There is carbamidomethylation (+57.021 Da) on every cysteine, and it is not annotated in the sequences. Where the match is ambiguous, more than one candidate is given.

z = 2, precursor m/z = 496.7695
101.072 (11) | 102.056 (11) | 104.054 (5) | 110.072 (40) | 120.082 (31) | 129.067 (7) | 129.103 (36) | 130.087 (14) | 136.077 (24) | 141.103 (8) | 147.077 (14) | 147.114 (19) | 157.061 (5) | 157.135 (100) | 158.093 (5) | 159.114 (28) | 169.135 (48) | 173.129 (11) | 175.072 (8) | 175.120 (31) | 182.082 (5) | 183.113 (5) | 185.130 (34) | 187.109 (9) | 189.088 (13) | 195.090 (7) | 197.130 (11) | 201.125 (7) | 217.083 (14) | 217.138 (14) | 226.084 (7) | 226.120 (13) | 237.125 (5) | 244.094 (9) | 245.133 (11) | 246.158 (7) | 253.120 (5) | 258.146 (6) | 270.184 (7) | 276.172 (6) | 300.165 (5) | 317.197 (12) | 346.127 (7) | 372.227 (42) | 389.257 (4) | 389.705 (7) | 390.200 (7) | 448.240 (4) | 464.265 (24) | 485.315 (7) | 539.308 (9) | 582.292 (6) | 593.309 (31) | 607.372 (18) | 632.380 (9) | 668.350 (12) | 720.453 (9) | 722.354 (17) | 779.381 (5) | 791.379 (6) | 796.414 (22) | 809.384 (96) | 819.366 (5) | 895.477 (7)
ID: PVQEHINR
Reliability: 80%
Lower-ranked matches: something else, 20%
Neutral mass: 991.524 Da
Fragment assignments: a2 at 169.135, imm(H) at 110.072, y1 at 175.120, y6 at 796.414, y5 at 668.350, imm(E) at 102.056, b2 at 197.130, imm(Q) at 101.072, y4 at 539.308, y7 at 895.477, y6-NH3^2+ at 390.200, y6-H2O^2+ at 389.705, y1-NH3 at 158.093, y6-NH3 at 779.381, y7^2+ at 448.240

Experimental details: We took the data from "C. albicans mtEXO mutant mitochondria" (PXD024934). Sampled organism(s): Candida albicans. Recorded for this sample: material: isolated mitochondria; extract: FASP trypsin digest. Enzyme used for proteolysis: trypsin. Note that the data were acquired on LTQ Orbitrap Elite with HCD fragmentation.